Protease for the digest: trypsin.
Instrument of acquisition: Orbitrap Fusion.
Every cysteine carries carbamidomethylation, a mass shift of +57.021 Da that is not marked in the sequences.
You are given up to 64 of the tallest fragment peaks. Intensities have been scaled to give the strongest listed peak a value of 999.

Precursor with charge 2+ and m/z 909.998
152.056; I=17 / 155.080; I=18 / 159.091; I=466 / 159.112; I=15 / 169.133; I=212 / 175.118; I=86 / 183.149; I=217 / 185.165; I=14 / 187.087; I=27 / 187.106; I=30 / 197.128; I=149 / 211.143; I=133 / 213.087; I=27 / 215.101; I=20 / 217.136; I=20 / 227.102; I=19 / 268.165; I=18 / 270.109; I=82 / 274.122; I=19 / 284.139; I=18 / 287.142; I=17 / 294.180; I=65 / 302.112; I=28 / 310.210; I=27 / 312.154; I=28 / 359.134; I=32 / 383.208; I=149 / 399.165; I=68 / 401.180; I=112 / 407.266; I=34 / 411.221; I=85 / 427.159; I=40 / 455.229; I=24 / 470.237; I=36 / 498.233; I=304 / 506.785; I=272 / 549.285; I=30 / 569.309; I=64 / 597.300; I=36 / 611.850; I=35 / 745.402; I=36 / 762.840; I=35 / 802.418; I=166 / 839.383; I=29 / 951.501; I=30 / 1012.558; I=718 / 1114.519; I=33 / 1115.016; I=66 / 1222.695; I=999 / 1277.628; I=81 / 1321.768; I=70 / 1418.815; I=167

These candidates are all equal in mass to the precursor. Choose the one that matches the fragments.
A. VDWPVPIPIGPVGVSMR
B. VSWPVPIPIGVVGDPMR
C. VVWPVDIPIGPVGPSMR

VDWPVPIPIGPVGVSMR, listed as A. Per candidate, the matched b and y ions number 14 for A, 4 for B and 1 for C.

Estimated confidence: 0.99
Ion assignments: 155.080 is internal GP, 159.091 is imm(W), 169.133 is internal PV-CO, 175.118 is y1, 183.149 is internal PI-CO, 187.106 is a2, 197.128 is internal PV, 211.143 is internal PI, 215.101 is b2, 268.165 is internal PIG, 284.139 is internal WP, 294.180 is internal PVP, 302.112 is internal DW, 310.210 is internal VPI, 383.208 is internal WPV, 399.165 is internal DWP, 401.180 is b3, 407.266 is internal PVPI, 470.237 is a4, 498.233 is b4, 506.785 is y10^2+, 549.285 is y5, 569.309 is a5, 597.300 is b5, 611.850 is y12^2+, 745.402 is y7, 802.418 is y8, 1012.558 is y10, 1222.695 is y12, 1321.768 is y13, 1418.815 is y14